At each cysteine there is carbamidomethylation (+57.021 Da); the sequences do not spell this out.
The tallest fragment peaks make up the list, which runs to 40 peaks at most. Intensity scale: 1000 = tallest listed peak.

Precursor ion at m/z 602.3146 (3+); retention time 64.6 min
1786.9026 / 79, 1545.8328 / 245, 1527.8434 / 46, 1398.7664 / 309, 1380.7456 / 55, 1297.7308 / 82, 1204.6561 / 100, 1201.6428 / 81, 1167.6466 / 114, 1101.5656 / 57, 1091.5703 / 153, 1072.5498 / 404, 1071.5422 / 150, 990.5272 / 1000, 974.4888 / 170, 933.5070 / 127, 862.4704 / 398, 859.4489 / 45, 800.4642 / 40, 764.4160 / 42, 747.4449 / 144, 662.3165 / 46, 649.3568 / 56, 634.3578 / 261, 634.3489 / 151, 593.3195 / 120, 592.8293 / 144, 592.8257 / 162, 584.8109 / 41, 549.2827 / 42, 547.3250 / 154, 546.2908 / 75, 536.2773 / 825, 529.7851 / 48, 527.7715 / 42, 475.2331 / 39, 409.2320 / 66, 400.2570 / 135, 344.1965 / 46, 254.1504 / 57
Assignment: GAMFTLLPGGSHLNPHR
Confidence: 0.90
Modifications: none | Elemental formula: C80H125N25O21S | Precursor error: +0.9 ppm | Matched intensity: 36% | Cleavages seen: 7 of 16 | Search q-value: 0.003 | Neutral mass: 1803.922 Da | Order taken from the database: G1-M3, G9-N14, P15-R17
Annotated peaks:
  409.2320 y3
  527.7715 y10-NH3++
  536.2773 y10++
  549.2827 internal PGGSHL
  592.8257 y11++
  649.3568 y12++
  764.4160 y14-H2O++
  974.4888 y9
  1071.5422 y10
  1297.7308 y12
  1380.7456 y13-H2O
  1398.7664 y13
  1527.8434 y14-H2O
  1545.8328 y14
Probably co-isolated: LTGADLSFGPVK, charge 2, m/z 602.83; its peaks: y4 400.2570, y5 547.3250, y6 634.3578, y7 747.4449, y8 862.4704, y9 933.5070, y10 990.5272, y11 1091.5703

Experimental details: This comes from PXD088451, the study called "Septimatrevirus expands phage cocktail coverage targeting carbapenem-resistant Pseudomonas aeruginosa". Septimatrevirus and Pbunavirus phages were isolated and characterized for host range against carbapenem-resistant Pseudomonas aeruginosa, cytotoxicity and cocktail stability. Proteomics was used to characterize a purified phage preparation (virion proteins); a single run is deposited. Digestion enzyme: trypsin. The measurements were made on timsTOF HT.